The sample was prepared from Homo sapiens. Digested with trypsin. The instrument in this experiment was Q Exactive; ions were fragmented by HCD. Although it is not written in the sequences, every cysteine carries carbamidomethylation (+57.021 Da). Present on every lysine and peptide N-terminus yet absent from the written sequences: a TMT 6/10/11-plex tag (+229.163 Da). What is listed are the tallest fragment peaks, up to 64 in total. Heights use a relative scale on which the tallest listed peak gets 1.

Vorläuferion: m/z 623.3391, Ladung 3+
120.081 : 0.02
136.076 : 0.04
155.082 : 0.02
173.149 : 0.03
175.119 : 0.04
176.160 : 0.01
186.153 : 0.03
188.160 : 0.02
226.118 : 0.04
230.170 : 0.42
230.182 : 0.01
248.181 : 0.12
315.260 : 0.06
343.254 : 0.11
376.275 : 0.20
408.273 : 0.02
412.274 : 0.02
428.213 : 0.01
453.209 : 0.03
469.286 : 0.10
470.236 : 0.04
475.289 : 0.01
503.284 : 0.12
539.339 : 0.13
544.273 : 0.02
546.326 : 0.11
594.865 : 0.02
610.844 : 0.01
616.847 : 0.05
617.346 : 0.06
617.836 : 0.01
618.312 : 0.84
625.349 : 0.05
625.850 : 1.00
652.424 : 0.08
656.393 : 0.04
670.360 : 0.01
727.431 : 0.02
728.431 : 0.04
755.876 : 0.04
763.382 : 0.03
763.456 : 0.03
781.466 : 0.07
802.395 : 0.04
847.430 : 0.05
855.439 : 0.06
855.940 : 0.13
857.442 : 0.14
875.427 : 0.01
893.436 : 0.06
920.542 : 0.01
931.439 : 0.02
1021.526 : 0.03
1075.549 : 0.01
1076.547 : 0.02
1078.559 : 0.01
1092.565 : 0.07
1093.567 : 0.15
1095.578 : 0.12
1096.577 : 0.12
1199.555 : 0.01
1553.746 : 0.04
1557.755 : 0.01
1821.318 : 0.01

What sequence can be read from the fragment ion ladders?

The neutral mass of the precursor (m/z 623.3391, 3+) is 1866.995 Da.

The y series is read from the C-terminus and starts from water plus a proton (19.018):
y1 376.275: +357.257 = K(+229.16)
y2 539.339: +163.064 = Y
y3 652.424: +113.085 = L/I
y4 781.466: +129.042 = E
End of the y ladder to MH+: 1086.54 = residues left unassigned

With a proton (1.007) as the starting point, the b ladder from the N-terminus reads:
b1 343.254: +342.247 = L/I with the terminal +229.16
b2 503.284: +160.030 = C(+57.02)
b3 618.312: +115.028 = D
b5 802.395: +184.083 = perhaps P + S (order unknown)
b6 931.439: +129.044 = E

Between the cleavages of b 931.439 and y 781.466, by the precursor mass: 156.11 = R

Partial sequence: LCD[184.083 Da]ERELYK. L = Leu or Ile.

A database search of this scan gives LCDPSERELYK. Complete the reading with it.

184.083 Da is PS, whose residues add up to 184.085.
Calculated mass 1866.992 Da; observed 1866.995 Da.

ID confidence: 99%
Labelled peaks: imm Y = 136.076, tag ion = 230.170, a1 = 315.260, b1 = 343.254, y1 = 376.275, y5++ = 469.286, int(PSER) = 470.236, a2 = 475.289, b2 = 503.284, y2 = 539.339, b7++ = 544.273, y8-H2O++ = 616.847, y8-H2O++ isotope = 617.346, b3 = 618.312, y8++ = 625.850, y3 = 652.424, y10++ = 763.382, y4-H2O = 763.456, y4 = 781.466, b5 = 802.395, y5-NH3 = 920.542, b6 = 931.439, b8-NH3 = 1199.555